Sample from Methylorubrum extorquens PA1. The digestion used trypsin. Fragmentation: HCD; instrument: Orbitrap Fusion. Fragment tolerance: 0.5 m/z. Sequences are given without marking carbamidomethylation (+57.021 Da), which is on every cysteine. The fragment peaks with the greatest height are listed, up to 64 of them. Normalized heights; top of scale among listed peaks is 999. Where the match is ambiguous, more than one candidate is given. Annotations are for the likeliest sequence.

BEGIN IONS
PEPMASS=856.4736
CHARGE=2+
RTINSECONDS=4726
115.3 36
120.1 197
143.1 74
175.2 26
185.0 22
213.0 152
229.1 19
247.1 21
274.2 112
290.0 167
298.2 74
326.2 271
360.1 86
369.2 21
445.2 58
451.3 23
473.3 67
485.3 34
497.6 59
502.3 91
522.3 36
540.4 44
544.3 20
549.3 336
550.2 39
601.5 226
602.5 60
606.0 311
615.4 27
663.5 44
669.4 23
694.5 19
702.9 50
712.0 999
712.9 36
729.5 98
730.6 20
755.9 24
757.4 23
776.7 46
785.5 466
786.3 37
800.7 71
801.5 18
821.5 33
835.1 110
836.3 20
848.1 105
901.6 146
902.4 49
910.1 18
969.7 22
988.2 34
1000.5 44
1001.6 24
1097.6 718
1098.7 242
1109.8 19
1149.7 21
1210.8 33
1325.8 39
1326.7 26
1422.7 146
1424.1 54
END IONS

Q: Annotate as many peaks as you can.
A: y_1 +R 175.2, y_2 +V 274.2, y_5 +PTE 601.5, y_6 +K 729.5, y_7 +A 800.7, y_8 +T 901.6, y_8++ 451.3, y_9 +V 1000.5, y_10 +P 1097.6, y_10++ 549.3, y_11 +L 1210.8, y_11++ 606.0, y_12 +D 1325.8, y_12++ 663.5, y_13 +P 1422.7, y_13++ 712.0, y_14++ +F 785.5, b_1 +(carb)-V 143.1, b_2 +F 290.0, b_4 +PD 502.3, b_5 +L 615.4, b_3-H2O 369.2, b_6-H2O 694.5, a_1 115.3, imm F 120.1, y_5 iso1 602.5, y_6 iso1 730.6, y_7 iso1 801.5, y_8 iso1 902.4, y_9 iso1 1001.6, y_10 iso1 1098.7, y_12 iso1 1326.7

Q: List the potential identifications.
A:
#1 (carb)-VFPDLPVTAKPTEVR - 85%
#2 anything else - 15%